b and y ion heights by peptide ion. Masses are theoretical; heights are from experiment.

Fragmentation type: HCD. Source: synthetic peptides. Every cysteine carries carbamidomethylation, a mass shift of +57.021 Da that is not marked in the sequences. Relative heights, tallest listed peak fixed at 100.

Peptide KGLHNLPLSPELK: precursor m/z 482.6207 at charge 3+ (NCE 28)
147.113 6 y1
218.637 2 b4²⁺
243.650 3 y4²⁺
260.197 19 y2
275.658 59 b5²⁺
287.166 2 y5²⁺
332.200 47 b6²⁺
380.727 17 b7²⁺
389.239 2 y3
392.234 64 y7²⁺
436.267 16 b4
437.269 9 b8²⁺
448.776 2 y8²⁺
480.785 5 b9²⁺
486.292 30 y4
529.311 2 b10²⁺
550.310 29 b5
573.324 38 y5
574.327 11 y10²⁺
593.833 3 b11²⁺
659.380 5 y12²⁺
663.394 34 b6
686.408 21 y6
783.461 100 y7
873.531 2 b8
896.545 3 y8
960.562 3 b9
1010.588 1 y9

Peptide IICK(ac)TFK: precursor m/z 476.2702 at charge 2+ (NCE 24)
147.113 2 y1
227.175 18 b2
294.181 2 y2
363.186 5 y5²⁺
387.206 2 b3
395.229 3 y3
419.728 10 y6²⁺
565.334 7 y4
725.365 100 y5
838.449 25 y6

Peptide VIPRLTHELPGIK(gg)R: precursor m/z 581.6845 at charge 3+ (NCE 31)
175.119 3 y1
213.160 12 b2
342.711 35 y5²⁺
399.253 3 y6²⁺
409.256 12 b7²⁺
473.777 60 b8²⁺
530.319 26 b9²⁺
532.304 1 y8²⁺
587.362 10 y4
680.445 5 b6
684.415 100 y5
765.947 85 y12²⁺
797.499 13 y6
817.504 5 b7
822.489 3 y13²⁺
926.542 5 y7
946.547 10 b8
1059.631 9 b9

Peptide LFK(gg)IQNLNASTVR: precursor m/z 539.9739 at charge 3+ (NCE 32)
175.119 10 y1
261.160 13 b2
274.187 4 y2
372.724 2 b5²⁺
375.235 13 y3
429.745 4 b6²⁺
462.267 43 y4
486.287 3 b7²⁺
503.298 21 b3
533.304 57 y5
616.382 7 b4
647.347 100 y6
679.381 6 y11²⁺
744.440 8 b5
752.915 2 y12²⁺
760.431 12 y7
858.483 11 b6
874.474 12 y8
971.567 1 b7
1002.533 9 y9
1115.617 4 y10

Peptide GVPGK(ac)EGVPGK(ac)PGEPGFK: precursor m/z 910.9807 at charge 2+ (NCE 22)
448.255 7 y4
481.277 2 b5
610.320 8 b6
667.341 1 b7
731.372 12 y7
766.409 19 b8
832.936 100 y16²⁺
901.478 1 y8
1055.552 32 y10
1090.589 8 b11
1211.642 4 y12
1340.684 3 y13
1373.706 4 b14

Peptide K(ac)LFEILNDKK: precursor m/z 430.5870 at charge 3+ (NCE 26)
138.108 10 y2²⁺
147.113 7 y1
252.642 5 y4²⁺
275.208 33 y2
280.658 2 b4²⁺
284.197 37 b2
309.184 16 y5²⁺
365.727 9 y6²⁺
390.235 7 y3
430.248 4 y7²⁺
431.265 36 b3
503.782 48 y8²⁺
504.278 100 y4
560.308 77 b4
617.362 49 y5
673.392 26 b5
730.446 17 y6
786.476 2 b6
859.488 9 y7
1006.557 1 y8

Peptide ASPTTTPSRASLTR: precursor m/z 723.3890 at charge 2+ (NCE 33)
159.076 8 b2
175.119 93 y1
256.129 8 b3
276.167 7 y2
357.177 8 b4
444.257 19 y8²⁺
494.780 13 y9²⁺
545.304 11 y10²⁺
547.320 9 y5
636.333 53 b13²⁺
644.354 100 y12²⁺
687.870 25 y13²⁺
887.506 15 y8
899.458 7 b9
1170.611 8 b12
1271.659 43 b13

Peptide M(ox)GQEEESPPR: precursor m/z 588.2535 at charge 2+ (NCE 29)
175.119 10 y1
205.064 23 b2
272.172 16 y2
333.123 43 b3
369.224 100 y3
456.257 67 y4
462.165 18 b4
486.225 6 y8²⁺
585.299 54 y5
591.208 8 b5
714.342 66 y6
720.250 6 b6
807.283 7 b7
843.384 87 y7
971.443 19 y8
1028.464 26 y9

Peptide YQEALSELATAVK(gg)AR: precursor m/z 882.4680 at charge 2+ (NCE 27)
175.119 4 y1
246.156 9 y2
292.129 36 b2
421.172 24 b3
488.294 19 y3
492.209 28 b4
580.325 2 y10²⁺
587.362 19 y4
605.293 17 b5
658.399 24 y5
692.325 5 b6
736.907 5 y13²⁺
759.447 46 y6
800.936 4 y14²⁺
821.368 9 b7
830.484 69 y7
934.452 9 b8
943.568 48 y8
1005.489 7 b9
1072.611 37 y9
1106.536 4 b10
1159.643 100 y10
1272.727 35 y11
1343.764 20 y12
1472.807 32 y13

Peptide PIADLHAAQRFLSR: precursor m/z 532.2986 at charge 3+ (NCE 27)
175.119 1 y1
211.144 13 b2
282.181 3 b3
397.208 3 b4
439.254 1 y7²⁺
474.772 4 y8²⁺
510.292 1 b5
543.302 10 y9²⁺
599.844 17 y10²⁺
657.357 14 y11²⁺
692.876 100 y12²⁺
749.418 23 y13²⁺

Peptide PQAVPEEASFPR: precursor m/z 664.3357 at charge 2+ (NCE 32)
226.119 27 b2
272.172 2 y2
297.156 48 b3
396.224 16 b4
466.727 3 y8²⁺
506.272 1 y4
577.309 5 y5
706.352 5 y6
835.394 2 y7
932.447 100 y8
1031.516 10 y9
1102.553 26 y10
1230.611 3 y11

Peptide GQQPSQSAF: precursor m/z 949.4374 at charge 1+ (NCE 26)
186.087 3 b2
314.146 8 b3
411.199 2 b4
452.214 3 y4
498.231 3 b5
626.289 14 b6
636.299 100 y6
713.321 13 b7
764.357 14 y7
784.358 20 b8

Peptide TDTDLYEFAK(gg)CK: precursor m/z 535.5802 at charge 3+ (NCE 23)
147.113 5 y1
217.082 49 b2
275.144 2 y3²⁺
307.143 17 y2
310.663 7 y4²⁺
318.130 4 b3
384.197 30 y5²⁺
433.157 8 b4
448.718 6 y6²⁺
530.250 30 y7²⁺
546.241 23 b5
549.281 39 y3
586.792 13 y8²⁺
620.318 44 y4
644.306 14 y9²⁺
694.829 100 y10²⁺
709.304 17 b6
752.343 27 y11²⁺
767.387 50 y5
838.346 21 b7
896.429 23 y6
985.415 6 b8
1059.493 9 y7
1172.577 1 y8

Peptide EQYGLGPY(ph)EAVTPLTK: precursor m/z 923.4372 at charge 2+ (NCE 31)
147.113 7 y1
248.160 20 y2
258.108 35 b2
361.245 5 y3
421.172 5 b3
458.297 99 y4
478.193 11 b4
559.345 48 y5
591.277 7 b5
599.791 46 y10²⁺
628.302 56 y11²⁺
658.413 11 y6
684.844 7 y12²⁺
713.355 2 y13²⁺
729.451 16 y7
794.887 9 y14²⁺
858.493 9 y8
1101.523 5 y9
1198.576 42 y10
1255.597 100 y11
1368.681 9 y12
1425.703 18 y13
1588.766 6 y14